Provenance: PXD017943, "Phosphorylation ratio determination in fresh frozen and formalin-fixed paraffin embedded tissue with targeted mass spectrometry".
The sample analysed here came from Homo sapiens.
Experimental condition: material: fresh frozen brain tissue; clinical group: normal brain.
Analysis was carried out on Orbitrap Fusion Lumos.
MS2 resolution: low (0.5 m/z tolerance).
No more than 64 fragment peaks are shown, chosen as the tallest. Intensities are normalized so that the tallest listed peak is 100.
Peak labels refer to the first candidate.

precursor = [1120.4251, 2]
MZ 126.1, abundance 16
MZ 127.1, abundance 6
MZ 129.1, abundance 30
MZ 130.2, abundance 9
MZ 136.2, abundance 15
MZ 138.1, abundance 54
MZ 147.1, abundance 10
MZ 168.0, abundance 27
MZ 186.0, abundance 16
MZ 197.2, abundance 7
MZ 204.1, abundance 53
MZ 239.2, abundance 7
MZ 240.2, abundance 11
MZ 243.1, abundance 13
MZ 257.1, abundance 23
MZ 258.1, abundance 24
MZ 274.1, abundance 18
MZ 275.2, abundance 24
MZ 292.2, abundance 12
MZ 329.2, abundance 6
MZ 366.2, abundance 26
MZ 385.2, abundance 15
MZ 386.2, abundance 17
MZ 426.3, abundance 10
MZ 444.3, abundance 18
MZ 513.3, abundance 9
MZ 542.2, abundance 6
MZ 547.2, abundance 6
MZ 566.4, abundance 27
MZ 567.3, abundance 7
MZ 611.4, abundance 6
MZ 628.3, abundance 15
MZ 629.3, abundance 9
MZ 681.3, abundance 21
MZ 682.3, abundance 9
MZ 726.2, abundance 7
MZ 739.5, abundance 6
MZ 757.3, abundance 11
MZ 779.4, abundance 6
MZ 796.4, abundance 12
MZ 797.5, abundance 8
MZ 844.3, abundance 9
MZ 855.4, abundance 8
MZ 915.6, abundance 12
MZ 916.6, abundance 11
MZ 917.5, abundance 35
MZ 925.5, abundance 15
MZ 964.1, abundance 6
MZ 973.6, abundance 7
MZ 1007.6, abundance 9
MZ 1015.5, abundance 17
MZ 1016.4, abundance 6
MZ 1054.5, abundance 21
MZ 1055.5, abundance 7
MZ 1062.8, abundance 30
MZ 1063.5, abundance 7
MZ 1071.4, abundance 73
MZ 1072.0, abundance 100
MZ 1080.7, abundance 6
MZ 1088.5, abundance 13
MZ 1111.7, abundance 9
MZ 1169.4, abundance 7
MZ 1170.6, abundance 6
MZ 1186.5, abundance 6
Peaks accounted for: 129.1 [y1-H2O+]; 136.2 [imm(Y)]; 147.1 [y1+]; 275.2 [y2+]; 329.2 [b3+]; 385.2 [y3-H2O+]; 386.2 [y3-NH3+]; 426.3 [b4-H2O+]; 444.3 [b4+]; 513.3 [b5-H3PO4+]; 566.4 [y4+]; 567.3 [y4+ iso1]; 611.4 [b5+]; 628.3 [b6-H3PO4+]; 681.3 [y5+]; 682.3 [y5+ iso1]; 726.2 [b6+]; 757.3 [b7-H3PO4+]; 779.4 [y6-NH3+]; 796.4 [y6+]; 797.5 [y6+ iso1]; 844.3 [b8-H3PO4+]; 855.4 [b7+]; 925.5 [y7+]; 964.1 [y16-H3PO4++]; 973.6 [b9-H3PO4+]; 1007.6 [y17-H3PO4++]; 1054.5 [y8+]; 1055.5 [y8+ iso1]; 1088.5 [b10-H3PO4+]; 1111.7 [p-H2O++]; 1186.5 [b10+]
Ranked matches:
1) KSLDS[Phospho]DESEDEEDDYQQK - 0.75
2) KSLDSDES[Phospho]EDEEDDYQQK - 0.20
Taxon: Homo sapiens